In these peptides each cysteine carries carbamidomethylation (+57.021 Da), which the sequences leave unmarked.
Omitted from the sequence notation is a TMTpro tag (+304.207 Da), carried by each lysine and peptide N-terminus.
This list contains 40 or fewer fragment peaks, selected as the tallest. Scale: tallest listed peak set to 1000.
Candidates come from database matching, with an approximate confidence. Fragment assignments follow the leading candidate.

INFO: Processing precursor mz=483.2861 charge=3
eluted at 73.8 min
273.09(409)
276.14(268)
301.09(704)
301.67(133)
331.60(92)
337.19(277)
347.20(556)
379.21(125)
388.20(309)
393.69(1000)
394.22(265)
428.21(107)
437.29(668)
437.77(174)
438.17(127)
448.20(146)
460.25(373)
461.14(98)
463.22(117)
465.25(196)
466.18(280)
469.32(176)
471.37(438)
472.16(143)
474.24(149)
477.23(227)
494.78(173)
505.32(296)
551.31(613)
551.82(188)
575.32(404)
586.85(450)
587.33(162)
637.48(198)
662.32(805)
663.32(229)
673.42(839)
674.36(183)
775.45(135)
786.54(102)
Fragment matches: y2 +TR at 276.14, y3 +A at 347.20, y4 +L at 460.25, y5 +D at 575.32, y6 +S at 662.32, y6 2+ at 331.60, y7 +L at 775.45, y7 2+ at 388.20, b2 +LS at 505.32, b4 +PA at 673.42, b5 +L at 786.54, b5 2+ at 393.69, b6 2+ +S at 437.29, b7 2+ +D at 494.78, b8 2+ +L at 551.31, b9 2+ +A at 586.85, b10 2+ +T at 637.48, b6-H2O 2+ at 428.21, y4 iso1 at 461.14, y6 iso1 at 663.32, b4 iso1 at 674.36
Hits: {"LSPALSDLATR": "confident"}
Formula: C57[13C]7H111N15[15N]2O20; Precursor error: -0.1 ppm; Intensity explained: 64%; From protein: Chromosome (Plasmid) partitioning protein ParB (KY5_4056c, A0A291QC70); Location: 298-308; Protein's organism: Streptomyces formicae; Measured neutral mass: 1446.836 Da; Stretches of unproven order: L1-S2, P3-A4

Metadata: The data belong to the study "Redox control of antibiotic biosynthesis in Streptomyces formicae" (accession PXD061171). Organism of origin: Streptomyces formicae. Experimental condition: material: whole-cell biomass; medium: SFM agar; time: 5 days growth. Protease for the digest: trypsin. MS2 spectra: CID, acquired on Orbitrap Eclipse. MS2 resolution: low (0.5 m/z tolerance).